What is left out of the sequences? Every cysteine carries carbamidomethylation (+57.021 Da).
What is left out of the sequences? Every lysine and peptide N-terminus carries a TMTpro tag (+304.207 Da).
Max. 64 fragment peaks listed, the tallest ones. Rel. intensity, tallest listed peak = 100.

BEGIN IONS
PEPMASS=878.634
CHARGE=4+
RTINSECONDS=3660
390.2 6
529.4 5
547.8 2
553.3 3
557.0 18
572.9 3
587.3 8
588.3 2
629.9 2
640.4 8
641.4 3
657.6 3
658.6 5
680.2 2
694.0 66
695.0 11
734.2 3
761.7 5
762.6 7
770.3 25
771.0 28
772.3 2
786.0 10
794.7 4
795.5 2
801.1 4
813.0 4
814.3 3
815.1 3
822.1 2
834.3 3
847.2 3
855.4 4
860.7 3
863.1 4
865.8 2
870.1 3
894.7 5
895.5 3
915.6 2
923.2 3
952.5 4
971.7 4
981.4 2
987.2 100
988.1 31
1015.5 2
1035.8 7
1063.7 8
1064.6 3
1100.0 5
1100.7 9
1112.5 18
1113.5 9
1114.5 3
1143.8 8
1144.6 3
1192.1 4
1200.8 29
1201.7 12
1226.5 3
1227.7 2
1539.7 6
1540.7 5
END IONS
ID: GGQGHGCVSGGQPSGCGQPESNPCSQSYSQR (very high)
Elemental formula: C132[13C]7H216N46[15N]2O53S3 | Taxon: Homo sapiens | Measured neutral mass: 3510.507 Da
Matched peaks:
390.2 → y3
553.3 → y4
557.0 → y9^2+
572.9 → b9^2+
629.9 → b11^2+
640.4 → y5
641.4 → y5 isotope
694.0 → b12^2+
770.3 → y13^2+
786.0 → b14^2+
855.4 → y7
863.1 → y15^2+
987.2 → b18^2+
1015.5 → y8
1100.0 → b20^2+
1112.5 → y9
1113.5 → y9 isotope
1143.8 → b21^2+
1200.8 → b22^2+
1226.5 → y10
1227.7 → y10 isotope
1539.7 → y13
1540.7 → y13 isotope

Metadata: Taxonomy: Homo sapiens. Recorded for this sample: strain: HEK293A; material: cells; extract: streptavidin pulldown of biotinylated proteins; multiplexed conditions: Galphaq(Q209L)-TurboID, Galphaq(wild type)-TurboID, TurboID-CaaX control. Proteins were digested with trypsin. Precursors were fragmented using CID; instrument: Orbitrap Fusion. Low-resolution MS/MS; allow 0.5 m/z on fragment masses.